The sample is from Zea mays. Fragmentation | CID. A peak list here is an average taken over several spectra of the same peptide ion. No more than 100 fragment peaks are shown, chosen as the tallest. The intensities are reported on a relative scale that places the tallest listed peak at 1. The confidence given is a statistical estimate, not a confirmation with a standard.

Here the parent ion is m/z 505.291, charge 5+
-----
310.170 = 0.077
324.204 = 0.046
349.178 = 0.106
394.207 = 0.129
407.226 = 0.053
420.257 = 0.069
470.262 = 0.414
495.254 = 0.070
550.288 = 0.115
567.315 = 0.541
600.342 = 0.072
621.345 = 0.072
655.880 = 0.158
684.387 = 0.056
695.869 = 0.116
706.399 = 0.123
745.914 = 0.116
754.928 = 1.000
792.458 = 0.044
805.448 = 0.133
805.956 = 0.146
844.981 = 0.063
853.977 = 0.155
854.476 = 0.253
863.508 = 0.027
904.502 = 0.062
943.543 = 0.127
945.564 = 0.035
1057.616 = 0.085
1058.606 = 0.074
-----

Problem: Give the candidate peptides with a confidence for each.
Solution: {"PKPPPTPTPTPTPRPPAPKPPTPR": "99%"}

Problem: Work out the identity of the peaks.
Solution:
m/z 420.257: b4
m/z 470.262: y4
m/z 550.288: y5-17
m/z 567.315: y5
m/z 600.342: b6-18
m/z 655.880: y12^2
m/z 706.399: y13^2
m/z 745.914: y14-18^2
m/z 754.928: y14^2
m/z 792.458: y7
m/z 805.448: y15^2
m/z 805.956: y15^2+i
m/z 844.981: y16-18^2
m/z 853.977: y16^2
m/z 854.476: y16^2+i
m/z 863.508: y8
m/z 904.502: y17^2
m/z 943.543: y9-17
m/z 1057.616: y10
m/z 1058.606: y10+i

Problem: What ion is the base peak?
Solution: The ion y14^2 gives the peak at m/z 754.928; it corresponds to the last 14 residues (PTPRPPAPKPPTPR), charge 2+.

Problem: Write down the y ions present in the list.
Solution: y4, y5, y7, y8, y10, y12, y13, y14, y15, y16 and y17.

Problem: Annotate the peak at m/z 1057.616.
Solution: The identity of the m/z 1057.616 peak is y10: the last 10 residues (PPAPKPPTPR), charge 1+.

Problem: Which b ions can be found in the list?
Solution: b4.